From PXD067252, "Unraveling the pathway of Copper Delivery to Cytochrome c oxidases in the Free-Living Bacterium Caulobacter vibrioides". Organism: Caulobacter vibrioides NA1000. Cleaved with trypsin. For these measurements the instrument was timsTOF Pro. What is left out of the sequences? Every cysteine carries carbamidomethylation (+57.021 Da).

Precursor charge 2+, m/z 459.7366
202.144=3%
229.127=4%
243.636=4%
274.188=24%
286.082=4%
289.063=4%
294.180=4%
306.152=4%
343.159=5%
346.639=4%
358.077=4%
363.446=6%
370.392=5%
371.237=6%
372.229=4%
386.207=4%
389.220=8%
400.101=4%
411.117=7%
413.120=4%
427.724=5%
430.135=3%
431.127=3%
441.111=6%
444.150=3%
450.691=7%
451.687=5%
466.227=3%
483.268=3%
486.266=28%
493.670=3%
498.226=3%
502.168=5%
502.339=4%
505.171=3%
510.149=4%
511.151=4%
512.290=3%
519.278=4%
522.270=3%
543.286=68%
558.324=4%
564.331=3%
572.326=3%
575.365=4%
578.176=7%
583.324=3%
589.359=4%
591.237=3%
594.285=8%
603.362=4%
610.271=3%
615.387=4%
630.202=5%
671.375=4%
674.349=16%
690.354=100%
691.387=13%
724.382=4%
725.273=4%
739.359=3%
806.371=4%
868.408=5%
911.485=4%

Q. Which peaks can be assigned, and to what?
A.
* 243.636 = y4++
* 274.188 = y2
* 386.207 = y7-H2O++
* 486.266 = y4
* 543.286 = y5
* 690.354 = y6

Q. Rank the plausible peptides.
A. EVFGPDVR (near certain, 99%)

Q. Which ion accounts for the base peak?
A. m/z 690.354 = y6; the last 6 residues (FGPDVR), charge 1+.